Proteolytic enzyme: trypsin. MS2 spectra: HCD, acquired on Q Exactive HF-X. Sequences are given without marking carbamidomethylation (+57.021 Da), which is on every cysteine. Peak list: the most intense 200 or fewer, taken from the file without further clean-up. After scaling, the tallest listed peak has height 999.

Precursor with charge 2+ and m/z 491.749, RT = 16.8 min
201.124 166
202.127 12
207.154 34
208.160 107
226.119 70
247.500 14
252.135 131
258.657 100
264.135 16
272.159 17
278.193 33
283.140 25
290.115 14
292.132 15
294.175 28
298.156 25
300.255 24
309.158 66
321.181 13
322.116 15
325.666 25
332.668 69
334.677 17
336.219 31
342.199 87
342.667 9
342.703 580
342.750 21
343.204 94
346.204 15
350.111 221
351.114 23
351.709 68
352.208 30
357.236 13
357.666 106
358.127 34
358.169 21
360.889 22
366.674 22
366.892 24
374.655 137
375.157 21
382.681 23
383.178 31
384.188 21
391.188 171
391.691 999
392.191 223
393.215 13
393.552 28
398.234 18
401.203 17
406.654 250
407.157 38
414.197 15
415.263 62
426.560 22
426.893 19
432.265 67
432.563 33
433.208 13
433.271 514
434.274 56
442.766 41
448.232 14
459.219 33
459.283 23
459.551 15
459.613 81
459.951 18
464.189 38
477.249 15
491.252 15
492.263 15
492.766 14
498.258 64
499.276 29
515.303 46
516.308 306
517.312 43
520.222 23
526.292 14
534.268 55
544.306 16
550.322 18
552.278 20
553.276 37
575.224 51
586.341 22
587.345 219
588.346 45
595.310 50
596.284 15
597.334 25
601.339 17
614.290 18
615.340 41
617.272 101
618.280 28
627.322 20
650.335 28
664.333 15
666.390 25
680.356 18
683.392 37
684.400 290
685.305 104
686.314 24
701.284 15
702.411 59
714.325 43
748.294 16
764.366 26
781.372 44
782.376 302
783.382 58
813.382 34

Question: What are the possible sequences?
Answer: SLPAT[Phospho]PQGK[Label:2H(4)] (confidence 0.99)

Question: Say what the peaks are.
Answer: [(208.160, "y2"), (336.219, "y3"), (433.271, "y4"), (614.290, "y5"), (782.376, "y7"), (391.691, "y7^2"), (448.232, "y8^2"), (201.124, "b2"), (415.263, "y4-18"), (516.308, "y5-98"), (258.657, "y5-98^2"), (587.345, "y6-98"), (294.175, "y6-98^2"), (684.400, "y7-98"), (764.366, "y7-18"), (342.703, "y7-98^2"), (383.178, "y7-17^2"), (226.119, "int PQ"), (283.140, "int PQG"), (350.111, "int PAT[Phospho]"), (575.224, "int PAT[Phospho]PQ"), (202.127, "b2 13C"), (343.204, "y7-98^2 13C"), (351.114, "int PAT[Phospho] 13C"), (392.191, "y7^2 13C"), (434.274, "y4 13C"), (517.312, "y5-98 13C"), (588.346, "y6-98 13C"), (783.382, "y7 13C")]

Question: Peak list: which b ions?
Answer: b2.

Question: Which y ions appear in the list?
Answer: y2, y3, y4, y5, y7 and y8.